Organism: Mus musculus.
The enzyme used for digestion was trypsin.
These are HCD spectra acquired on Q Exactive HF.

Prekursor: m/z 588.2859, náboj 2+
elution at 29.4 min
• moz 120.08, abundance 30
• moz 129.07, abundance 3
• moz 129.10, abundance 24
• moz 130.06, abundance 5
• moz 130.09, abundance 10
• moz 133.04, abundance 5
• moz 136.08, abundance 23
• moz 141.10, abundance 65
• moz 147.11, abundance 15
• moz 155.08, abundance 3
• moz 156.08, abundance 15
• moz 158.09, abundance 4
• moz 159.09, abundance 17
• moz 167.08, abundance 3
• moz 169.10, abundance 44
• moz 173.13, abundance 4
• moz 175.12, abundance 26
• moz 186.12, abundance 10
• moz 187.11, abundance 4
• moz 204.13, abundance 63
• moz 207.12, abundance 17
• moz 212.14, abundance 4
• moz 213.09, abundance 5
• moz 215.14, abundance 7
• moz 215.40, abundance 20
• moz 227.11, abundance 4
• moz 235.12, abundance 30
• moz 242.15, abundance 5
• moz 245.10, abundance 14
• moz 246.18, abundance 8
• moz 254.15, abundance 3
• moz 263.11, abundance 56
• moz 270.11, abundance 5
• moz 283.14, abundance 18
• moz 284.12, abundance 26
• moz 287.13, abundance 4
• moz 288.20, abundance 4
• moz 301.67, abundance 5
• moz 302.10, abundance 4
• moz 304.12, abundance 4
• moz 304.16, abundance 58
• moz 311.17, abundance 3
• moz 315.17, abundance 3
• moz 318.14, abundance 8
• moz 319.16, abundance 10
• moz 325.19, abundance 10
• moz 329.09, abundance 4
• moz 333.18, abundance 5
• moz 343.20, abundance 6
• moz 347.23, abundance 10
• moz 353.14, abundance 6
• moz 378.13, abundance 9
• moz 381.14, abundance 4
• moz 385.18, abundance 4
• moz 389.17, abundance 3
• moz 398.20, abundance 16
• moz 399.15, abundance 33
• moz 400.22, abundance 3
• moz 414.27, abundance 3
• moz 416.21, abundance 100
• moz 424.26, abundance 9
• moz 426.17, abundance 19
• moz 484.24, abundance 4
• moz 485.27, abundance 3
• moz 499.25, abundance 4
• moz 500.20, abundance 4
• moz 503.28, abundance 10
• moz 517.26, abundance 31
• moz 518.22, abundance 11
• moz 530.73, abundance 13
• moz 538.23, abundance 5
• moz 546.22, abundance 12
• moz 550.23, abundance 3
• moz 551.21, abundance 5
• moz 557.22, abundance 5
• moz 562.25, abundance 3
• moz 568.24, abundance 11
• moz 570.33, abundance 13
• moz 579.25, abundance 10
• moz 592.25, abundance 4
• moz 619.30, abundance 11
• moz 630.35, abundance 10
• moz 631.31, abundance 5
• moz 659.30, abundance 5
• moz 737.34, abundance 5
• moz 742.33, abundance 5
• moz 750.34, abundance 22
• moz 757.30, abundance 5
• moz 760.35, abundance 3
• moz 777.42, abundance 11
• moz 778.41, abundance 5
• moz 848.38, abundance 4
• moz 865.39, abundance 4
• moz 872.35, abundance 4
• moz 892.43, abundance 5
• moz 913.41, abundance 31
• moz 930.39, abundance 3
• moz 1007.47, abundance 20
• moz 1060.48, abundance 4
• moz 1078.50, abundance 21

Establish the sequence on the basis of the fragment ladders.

The 2+ precursor at m/z 588.2859 corresponds to a neutral mass of 1174.557 Da.

Take water plus a proton (19.018) as the start and read the y series from the C-terminus:
y1 147.11: +128.09 = K
y2 204.13: +57.02 = G
y3 319.16: +115.03 = D
y4 416.21: +97.05 = P
y5 517.26: +101.05 = T
y6 630.35: +113.09 = L/I
y7 777.42: +147.07 = F
y8 892.43: +115.01 = D
y9 1007.47: +115.04 = D
y10 1078.50: +71.03 = A
Intact peptide (MH+) less the final y ion: 97.06 = P

b series, reading in from the N-terminus, initial value a proton (1.007):
b2 169.10: +168.09 = tentatively A + P, order unknown
b3 284.12: +115.02 = D
b4 399.15: +115.03 = D
b5 546.22: +147.07 = F
b6 659.30: +113.08 = L/I
b7 760.35: +101.05 = T

Matched to PADDFLTPDGK, 1174.551 Da calc. The steps do not tell L from I, so the letters chosen there are not shown by the ladders.

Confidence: 0.99
Peak annotations:
ion	m/z
imm. F	120.08
y_1-H2O	129.10
y_1-NH3	130.09
a_2	141.10
y_1	147.11
b_2	169.10
y_2-H2O	186.12
y_2-NH3	187.11
y_2	204.13
internal-PD	213.09
internal-LT	215.14
internal-PDG	270.11
b_3	284.12
internal-ADD	302.10
y_3	319.16
internal-DDF	378.13
b_4-H2O	381.14
y_4-H2O	398.20
b_4	399.15
y_4	416.21
y_5-H2O	499.25
y_5	517.26
b_5	546.22
y_6	630.35
a_6	631.31
b_6	659.30
b_7-H2O	742.33
b_7	760.35
y_7	777.42
y_8	892.43
y_9	1007.47
y_10	1078.50